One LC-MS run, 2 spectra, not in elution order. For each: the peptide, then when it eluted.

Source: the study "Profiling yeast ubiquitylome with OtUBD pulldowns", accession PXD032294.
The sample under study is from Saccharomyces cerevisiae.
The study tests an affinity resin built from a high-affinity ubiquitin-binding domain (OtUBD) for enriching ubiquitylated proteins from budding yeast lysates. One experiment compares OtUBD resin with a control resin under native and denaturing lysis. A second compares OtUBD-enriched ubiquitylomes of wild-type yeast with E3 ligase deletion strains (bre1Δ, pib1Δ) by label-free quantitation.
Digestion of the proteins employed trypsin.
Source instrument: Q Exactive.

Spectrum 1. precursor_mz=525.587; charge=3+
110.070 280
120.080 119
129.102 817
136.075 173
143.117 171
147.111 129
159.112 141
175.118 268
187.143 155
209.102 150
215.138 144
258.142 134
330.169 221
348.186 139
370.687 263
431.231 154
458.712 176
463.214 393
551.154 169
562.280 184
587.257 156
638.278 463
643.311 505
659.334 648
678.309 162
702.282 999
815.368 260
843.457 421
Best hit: RM(ox)GPEDITPVN(deam)SNK
Reliability: 0.90
Runners-up: RM(ox)GPEDITPVNSN(deam)K (0.05)
Same sequence; the site is what is uncertain.
Assignments, assuming the first: 147.11 is y1 +K; 348.19 is y3 +SN; 463.21 is y4 +N(deam); 562.28 is y5 +V; 659.33 is y6 +P; 330.17 is y6^2+; 587.26 is b5; 702.28 is b6 +D; 815.37 is b7 +I; 458.71 is b8^2+ +T; 129.10 is y1-H2O; 187.14 is int IT-CO; 215.14 is int IT
Retention time: 47.1 min

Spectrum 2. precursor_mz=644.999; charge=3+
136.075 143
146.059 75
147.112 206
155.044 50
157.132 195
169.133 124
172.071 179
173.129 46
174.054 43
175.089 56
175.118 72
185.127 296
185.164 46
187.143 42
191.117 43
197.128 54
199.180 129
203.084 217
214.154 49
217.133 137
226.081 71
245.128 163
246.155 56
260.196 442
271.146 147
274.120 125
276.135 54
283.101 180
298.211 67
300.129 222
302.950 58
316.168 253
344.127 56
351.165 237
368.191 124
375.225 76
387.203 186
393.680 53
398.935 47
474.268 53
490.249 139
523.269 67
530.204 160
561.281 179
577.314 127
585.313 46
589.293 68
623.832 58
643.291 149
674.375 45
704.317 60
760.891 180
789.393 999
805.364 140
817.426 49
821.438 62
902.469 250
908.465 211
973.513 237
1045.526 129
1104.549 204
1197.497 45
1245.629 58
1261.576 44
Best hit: GNQIFQSLHSFLAN(deam)DLK
Reliability: 0.99
Runners-up: none in contention
Assignments: 147.11 is y1 +K; 260.20 is y2 +L; 375.23 is y3 +D; 490.25 is y4 +N(deam); 561.28 is y5 +A; 674.38 is y6 +L; 821.44 is y7 +F; 908.47 is y8 +S; 1045.53 is y9 +H; 523.27 is y9^2+; 1245.63 is y11 +SL; 760.89 is y13^2+ +FQ; 817.43 is y14^2+ +I; 172.07 is b2 +GN; 300.13 is b3 +Q; 155.04 is b2-NH3; 283.10 is b3-NH3
Retention time: 154.5 min